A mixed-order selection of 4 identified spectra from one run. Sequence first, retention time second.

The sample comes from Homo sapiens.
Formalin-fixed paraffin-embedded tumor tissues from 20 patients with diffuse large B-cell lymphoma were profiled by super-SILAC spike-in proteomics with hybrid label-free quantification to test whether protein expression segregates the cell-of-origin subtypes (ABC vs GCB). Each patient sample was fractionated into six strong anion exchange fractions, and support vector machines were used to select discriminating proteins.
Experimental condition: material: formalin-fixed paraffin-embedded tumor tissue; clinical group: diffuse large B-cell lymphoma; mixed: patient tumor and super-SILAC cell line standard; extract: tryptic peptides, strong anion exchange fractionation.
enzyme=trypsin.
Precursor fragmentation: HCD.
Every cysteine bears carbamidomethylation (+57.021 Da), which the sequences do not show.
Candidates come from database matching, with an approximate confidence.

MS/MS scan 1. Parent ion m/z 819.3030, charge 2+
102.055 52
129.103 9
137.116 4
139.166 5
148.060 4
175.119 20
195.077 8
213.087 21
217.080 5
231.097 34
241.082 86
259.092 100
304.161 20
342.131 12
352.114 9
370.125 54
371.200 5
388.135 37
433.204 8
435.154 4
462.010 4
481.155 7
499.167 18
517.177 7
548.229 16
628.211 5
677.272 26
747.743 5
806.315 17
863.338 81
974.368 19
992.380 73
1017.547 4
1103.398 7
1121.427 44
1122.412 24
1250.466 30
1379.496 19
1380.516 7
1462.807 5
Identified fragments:
102.055	a(1)
175.119	y(1)
231.097	a(2)
241.082	b(2)-18
259.092	b(2)
304.161	y(2)
370.125	b(3)-18
388.135	b(3)
433.204	y(3)
499.167	b(4)-18
517.177	b(4)
548.229	y(4)
628.211	b(5)-18
677.272	y(5)
806.315	y(6)
863.338	y(7)
974.368	y(8)-18
992.380	y(8)
1121.427	y(9)
1250.466	y(10)
1379.496	y(11)
Hits:
1) EEEEEEGEEDEER (confidence 99%)
Recorded at 34.9 min

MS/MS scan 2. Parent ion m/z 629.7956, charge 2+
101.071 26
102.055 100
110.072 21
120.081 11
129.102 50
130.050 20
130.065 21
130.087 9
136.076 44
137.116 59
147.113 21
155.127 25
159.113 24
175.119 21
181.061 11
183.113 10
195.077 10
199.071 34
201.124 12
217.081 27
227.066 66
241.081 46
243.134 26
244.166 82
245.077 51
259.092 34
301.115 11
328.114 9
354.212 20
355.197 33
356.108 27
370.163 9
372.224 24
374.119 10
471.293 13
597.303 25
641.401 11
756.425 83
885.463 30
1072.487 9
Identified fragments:
101.071	immonium Q
102.055	a(1)
129.102	y(1)-18
130.087	y(1)-17
147.113	y(1)
217.081	a(2)
227.066	b(2)-18
241.081	int(EE-18)
244.166	y(2)
245.077	b(2)
259.092	int(EE)
354.212	y(3)-18
355.197	y(3)-17
356.108	b(3)-18
372.224	y(3)
374.119	b(3)
471.293	y(4)
641.401	y(6)
756.425	y(7)
885.463	y(8)
Hits:
1) EDEEN[Deamidated]GLVQPK (confidence 99%)
Recorded at 56.4 min

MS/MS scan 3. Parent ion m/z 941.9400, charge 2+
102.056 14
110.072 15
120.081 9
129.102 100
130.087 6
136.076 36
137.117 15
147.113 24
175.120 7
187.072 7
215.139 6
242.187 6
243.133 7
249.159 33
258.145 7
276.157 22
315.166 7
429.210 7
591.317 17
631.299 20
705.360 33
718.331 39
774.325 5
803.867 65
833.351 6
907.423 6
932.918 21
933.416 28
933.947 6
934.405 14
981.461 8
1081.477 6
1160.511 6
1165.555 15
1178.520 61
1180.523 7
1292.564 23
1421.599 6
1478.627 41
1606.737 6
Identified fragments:
102.056	immonium E
120.081	immonium F
129.102	y(1)-18
130.087	y(1)-17
136.076	immonium Y
147.113	y(1)
187.072	int(GE)
242.187	int(LK)
249.159	a(2)
258.145	y(2)-18
276.157	y(2)
315.166	int(KGE)
429.210	int(KGEN)
591.317	b(5)
631.299	y(5)
705.360	b(6)
718.331	y(6)
803.867	y(14)^2
833.351	y(7)
932.918	parent-18^2
933.416	parent-17^2
934.405	y(8)
1081.477	y(9)
1160.511	y(10)-18
1165.555	b(10)
1178.520	y(10)
1292.564	y(11)
1421.599	y(12)
1478.627	y(13)
1606.737	y(14)
Hits:
1) YLKGENPFTDSPEEEK (confidence 99%)
Recorded at 88.3 min

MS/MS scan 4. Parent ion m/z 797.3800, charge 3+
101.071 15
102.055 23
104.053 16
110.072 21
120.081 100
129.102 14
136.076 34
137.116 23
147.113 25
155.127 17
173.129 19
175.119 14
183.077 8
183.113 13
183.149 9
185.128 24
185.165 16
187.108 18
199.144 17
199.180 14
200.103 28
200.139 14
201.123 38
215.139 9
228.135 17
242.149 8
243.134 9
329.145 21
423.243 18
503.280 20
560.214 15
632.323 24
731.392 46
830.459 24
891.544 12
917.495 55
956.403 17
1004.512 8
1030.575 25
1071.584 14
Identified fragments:
101.071	immonium Q
102.055	immonium E
104.053	immonium M
129.102	y(1)-18
147.113	y(1)
183.077	b(2)-17
200.103	b(2)
329.145	b(3)
503.280	y(4)
560.214	b(5)
632.323	y(5)
731.392	y(6)
830.459	y(7)
917.495	y(8)
956.403	b(9)
1030.575	y(9)
Hits:
1) AQEACGPLEMDSALSVVQ[Deamidated]NLEK (confidence 95%)
Recorded at 207.7 min